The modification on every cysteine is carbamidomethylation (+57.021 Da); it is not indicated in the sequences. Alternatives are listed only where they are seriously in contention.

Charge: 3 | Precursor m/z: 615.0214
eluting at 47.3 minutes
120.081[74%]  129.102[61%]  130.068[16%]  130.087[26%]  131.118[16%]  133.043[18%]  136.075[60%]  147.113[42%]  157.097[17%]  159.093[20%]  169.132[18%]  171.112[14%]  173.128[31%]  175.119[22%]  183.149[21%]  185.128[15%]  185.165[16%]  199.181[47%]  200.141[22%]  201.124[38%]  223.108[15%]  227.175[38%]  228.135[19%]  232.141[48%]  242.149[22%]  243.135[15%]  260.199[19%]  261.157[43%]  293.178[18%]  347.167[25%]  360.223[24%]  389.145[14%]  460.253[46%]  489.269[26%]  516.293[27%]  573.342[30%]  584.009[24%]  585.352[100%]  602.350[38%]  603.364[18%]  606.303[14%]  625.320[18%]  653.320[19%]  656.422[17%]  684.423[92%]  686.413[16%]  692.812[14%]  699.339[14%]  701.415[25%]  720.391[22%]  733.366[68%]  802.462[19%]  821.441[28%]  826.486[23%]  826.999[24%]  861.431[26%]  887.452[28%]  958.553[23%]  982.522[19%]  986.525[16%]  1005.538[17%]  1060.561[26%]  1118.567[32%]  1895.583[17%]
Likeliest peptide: RLPFAVVGSNTVLEVGGK
Certainty: very high
Formula: C83H139N23O24 | Calculated mass: 1842.0363 Da | Precursor mass error: +3.3 ppm | Matched intensity: 37%
Peak labels: 120.081 imm(F), 129.102 y1-H2O, 130.087 y1-NH3, 147.113 y1, 175.119 b3-H2O^2, 261.157 y3, 293.178 b5^2, 360.223 y4, 489.269 y5, 585.352 b5, 602.350 y6, 656.422 a6, 684.423 b6, 701.415 y7, 802.462 y8, 986.525 y10-NH3, 1060.561 y11

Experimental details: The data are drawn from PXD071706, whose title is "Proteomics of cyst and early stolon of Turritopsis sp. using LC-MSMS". The sample: organism: Turritopsis sp; material: cyst; treatment: mechanical injury. Proteins were digested with trypsin. Spectra from LTQ Orbitrap, fragmentation method HCD.